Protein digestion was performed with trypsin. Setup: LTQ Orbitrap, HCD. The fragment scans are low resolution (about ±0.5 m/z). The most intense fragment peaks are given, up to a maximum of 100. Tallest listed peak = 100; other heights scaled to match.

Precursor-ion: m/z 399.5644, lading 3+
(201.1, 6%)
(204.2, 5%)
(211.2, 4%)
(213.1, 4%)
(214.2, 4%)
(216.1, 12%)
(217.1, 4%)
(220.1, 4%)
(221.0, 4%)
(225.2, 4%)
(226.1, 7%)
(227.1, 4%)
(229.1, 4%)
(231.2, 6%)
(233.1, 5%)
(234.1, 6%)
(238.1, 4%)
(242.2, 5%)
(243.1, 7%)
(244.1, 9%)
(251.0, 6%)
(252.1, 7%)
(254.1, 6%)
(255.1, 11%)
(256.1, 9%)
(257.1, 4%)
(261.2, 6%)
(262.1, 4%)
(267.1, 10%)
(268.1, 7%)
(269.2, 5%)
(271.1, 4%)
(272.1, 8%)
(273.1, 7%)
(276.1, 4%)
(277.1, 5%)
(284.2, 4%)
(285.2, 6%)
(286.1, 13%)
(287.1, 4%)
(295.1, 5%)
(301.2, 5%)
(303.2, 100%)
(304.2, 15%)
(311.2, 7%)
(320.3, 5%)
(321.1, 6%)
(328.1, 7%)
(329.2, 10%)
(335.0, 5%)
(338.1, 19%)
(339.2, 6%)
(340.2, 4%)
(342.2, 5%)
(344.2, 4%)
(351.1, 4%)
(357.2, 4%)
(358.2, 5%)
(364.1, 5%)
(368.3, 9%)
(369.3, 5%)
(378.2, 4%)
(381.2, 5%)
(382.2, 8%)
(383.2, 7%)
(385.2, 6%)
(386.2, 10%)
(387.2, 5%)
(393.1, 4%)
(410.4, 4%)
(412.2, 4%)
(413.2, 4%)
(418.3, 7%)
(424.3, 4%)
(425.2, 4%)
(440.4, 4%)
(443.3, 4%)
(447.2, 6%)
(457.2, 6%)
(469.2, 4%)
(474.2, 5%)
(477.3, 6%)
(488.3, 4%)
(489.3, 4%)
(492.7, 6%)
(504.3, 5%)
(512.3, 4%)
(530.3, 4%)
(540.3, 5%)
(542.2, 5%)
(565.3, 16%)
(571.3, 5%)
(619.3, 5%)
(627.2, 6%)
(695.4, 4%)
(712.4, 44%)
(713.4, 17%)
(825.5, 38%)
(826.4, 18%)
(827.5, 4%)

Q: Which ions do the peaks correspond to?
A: {"216.1": "a3", "244.1": "b3", "286.1": "y2-17", "303.2": "y2", "418.3": "y3", "565.3": "y4", "712.4": "y5", "713.4": "y5+i", "825.5": "y6", "826.4": "y6+i"}

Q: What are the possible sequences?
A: VGSKLFFDKR
ID confidence: 0.99

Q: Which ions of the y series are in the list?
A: y2, y3, y4, y5 and y6.

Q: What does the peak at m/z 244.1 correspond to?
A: m/z 244.1: b3, the first 3 residues (VGS), charge 1+.

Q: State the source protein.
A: Eukaryotic translation initiation factor 3 subunit D (EIF3D, O15371), residues 272 to 281.

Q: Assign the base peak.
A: m/z 303.2 = y2; the last 2 residues (KR), charge 1+.